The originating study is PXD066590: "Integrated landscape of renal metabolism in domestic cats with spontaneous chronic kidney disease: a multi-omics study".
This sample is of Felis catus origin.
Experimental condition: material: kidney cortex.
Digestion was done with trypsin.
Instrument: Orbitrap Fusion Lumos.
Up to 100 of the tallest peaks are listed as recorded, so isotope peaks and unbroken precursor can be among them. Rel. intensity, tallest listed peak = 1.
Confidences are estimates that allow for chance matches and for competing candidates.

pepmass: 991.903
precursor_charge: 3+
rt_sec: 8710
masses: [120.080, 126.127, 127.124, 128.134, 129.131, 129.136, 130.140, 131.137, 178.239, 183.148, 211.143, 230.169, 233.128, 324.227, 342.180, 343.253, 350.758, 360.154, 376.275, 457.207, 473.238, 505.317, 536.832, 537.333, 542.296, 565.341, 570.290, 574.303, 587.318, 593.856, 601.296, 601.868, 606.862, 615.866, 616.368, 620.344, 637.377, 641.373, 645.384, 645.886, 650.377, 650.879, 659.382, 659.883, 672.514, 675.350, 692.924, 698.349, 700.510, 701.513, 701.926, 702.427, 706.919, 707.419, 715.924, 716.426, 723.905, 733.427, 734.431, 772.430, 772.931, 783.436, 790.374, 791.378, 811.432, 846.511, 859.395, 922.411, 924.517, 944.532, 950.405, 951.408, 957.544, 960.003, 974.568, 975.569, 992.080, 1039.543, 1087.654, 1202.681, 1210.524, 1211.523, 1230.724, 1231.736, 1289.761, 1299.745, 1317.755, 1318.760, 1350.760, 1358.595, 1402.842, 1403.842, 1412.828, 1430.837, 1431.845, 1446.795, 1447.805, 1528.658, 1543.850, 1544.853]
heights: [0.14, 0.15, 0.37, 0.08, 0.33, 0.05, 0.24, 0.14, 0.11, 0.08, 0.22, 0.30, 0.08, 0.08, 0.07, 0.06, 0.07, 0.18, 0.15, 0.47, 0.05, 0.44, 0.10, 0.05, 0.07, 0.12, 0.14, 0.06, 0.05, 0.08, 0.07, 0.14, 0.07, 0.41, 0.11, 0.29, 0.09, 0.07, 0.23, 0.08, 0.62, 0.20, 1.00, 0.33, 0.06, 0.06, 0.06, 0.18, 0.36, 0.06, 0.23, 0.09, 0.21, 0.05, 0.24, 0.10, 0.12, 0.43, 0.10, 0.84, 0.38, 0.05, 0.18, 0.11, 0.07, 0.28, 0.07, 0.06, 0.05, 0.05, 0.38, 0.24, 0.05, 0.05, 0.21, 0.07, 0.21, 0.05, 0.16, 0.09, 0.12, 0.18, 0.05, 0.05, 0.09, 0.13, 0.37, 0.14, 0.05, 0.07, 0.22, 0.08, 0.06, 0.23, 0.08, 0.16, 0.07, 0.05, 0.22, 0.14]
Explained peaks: y1 +K[TMT6plex] (376.275), y2 +E (505.317), y3 +D (620.344), y4 +I (733.427), y5 +I (846.511), y6 +Q (974.568), y7 +I (1087.654), y8 +D (1202.681), y10 +PF (1446.795), y10²⁺ (723.905), y11 +P (1543.850), y11²⁺ (772.430), b1 +[TMT6plex]-I (343.253), b2 +K[TMT6plex] (700.510), b2²⁺ (350.758), b6²⁺ (536.832), b7²⁺ +G (565.341), b8 +T (1230.724), b8²⁺ (615.866), b9 +S (1317.755), b9²⁺ (659.382), b10 +I (1430.837), b10²⁺ (715.924), y6-NH3 (957.544), b8-H2O²⁺ (606.862), b9-H2O (1299.745), b9-H2O²⁺ (650.377), b10-H2O (1412.828), b10-H2O²⁺ (706.919), a2 (672.514), a9 (1289.761), a10 (1402.842), internal IP-CO (183.148), internal IP (211.143), internal PPF (342.180), internal PFD (360.154), internal PPFD (457.207), internal PFDI (473.238), internal PPFDI (570.290), internal PFDIQ (601.296), internal PPFDIQ (698.349), imm. F (120.080), tag ion (230.169), reporter (126.127), reporter (127.124), reporter (128.134), reporter (129.131), reporter (129.136), reporter (130.140), reporter (131.137), b6²⁺+i (537.333), b8²⁺+i (616.368), b9-H2O²⁺+i (650.879), b9²⁺+i (659.883), b2+i (701.513), b10-H2O²⁺+i (707.419), b10²⁺+i (716.426), y4+i (734.431), y11²⁺+i (772.931), y6+i (975.569), b8+i (1231.736), b9+i (1318.760), a10+i (1403.842), b10+i (1431.845), y10+i (1447.805), y11+i (1544.853)
Top hit: [TMT6plex]-IK[TMT6plex]PGSMGTSIPPFDIQIIDEK[TMT6plex]
Probability correct: 99%
Chemical formula: C127[13C]12H228N27[15N]3O38S | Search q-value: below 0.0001 | Source protein: medium-chain acyl-CoA ligase (ACSM1, A0ABI7Z394) | Residues: 384-404 | Protein's organism: Felis catus | Measured neutral mass: 2972.687 Da | Residues the ladder does not order: P3-M6, P12-F13